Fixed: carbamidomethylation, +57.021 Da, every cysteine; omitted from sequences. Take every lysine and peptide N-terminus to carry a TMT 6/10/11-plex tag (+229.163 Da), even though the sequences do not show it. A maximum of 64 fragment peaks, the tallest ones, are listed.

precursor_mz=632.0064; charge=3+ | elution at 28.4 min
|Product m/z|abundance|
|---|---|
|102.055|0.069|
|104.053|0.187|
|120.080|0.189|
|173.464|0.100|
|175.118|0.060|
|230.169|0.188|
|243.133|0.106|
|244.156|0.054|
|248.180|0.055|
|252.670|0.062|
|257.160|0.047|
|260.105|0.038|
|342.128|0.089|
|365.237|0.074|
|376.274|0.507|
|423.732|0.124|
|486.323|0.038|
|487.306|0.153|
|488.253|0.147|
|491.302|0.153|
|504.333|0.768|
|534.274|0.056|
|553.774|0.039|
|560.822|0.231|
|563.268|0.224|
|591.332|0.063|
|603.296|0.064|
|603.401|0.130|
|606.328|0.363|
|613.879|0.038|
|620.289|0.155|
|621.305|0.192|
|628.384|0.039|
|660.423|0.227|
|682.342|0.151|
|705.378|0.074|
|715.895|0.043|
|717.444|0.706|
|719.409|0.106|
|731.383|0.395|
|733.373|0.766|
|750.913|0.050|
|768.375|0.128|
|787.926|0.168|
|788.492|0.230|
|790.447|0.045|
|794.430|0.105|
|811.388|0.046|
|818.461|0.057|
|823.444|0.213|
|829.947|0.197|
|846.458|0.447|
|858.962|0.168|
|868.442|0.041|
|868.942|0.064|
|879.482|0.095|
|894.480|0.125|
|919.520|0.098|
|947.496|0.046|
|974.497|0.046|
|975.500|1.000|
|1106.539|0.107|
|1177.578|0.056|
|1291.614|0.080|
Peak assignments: 102.055 Imm-E | 104.053 Imm-M | 230.169 cleaved tag | 243.133 internal LE | 244.156 y2-NH3^2 | 252.670 y2^2 | 260.105 internal MAG | 376.274 y1 | 486.323 y2-H2O | 487.306 y2-NH3 | 504.333 y2 | 563.268 b3 | 603.401 y3 | 620.289 b4 | 660.423 y4 | 705.378 a5 | 717.444 y5 | 733.373 b5 | 818.461 a6 | 846.458 b6 | 919.520 y7 | 975.500 b7 | 1106.539 b8 | 1177.578 b9 | 1291.614 b11
Potential peptides:
* MSN[Deamidated]GLLEMAGGVQK	95%
Formula: C75[13C]8H142N18[15N]2O25S2 | Theoretical neutral mass: 1893.0106 Da | Mass error: -7.0 ppm | Share of listed intensity explained: 58% | Bonds covered: 11 of 13 | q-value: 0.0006 | Source protein: Reductase-like protein (CTHT_0068090, G0SGZ3) | Organism: Chaetomium thermophilum | Precursor neutral mass: 1892.997 Da

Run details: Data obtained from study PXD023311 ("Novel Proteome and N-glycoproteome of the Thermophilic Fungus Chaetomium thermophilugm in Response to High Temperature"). The origin of the sample is Thermochaetoides thermophila. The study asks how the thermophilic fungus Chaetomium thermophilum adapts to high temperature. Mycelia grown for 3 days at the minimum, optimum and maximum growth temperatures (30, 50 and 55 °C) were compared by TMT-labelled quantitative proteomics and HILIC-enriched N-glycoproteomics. Experimental condition: strain: CGMCC 3.17990; material: mycelium; medium: CCM medium; time: 3 days growth; temperature: 30, 50 and 55 °C mixed in one TMT set; fraction: 7. Proteins were subjected to digestion with trypsin. Fragmentation was carried out by HCD, with Q Exactive Plus as the instrument.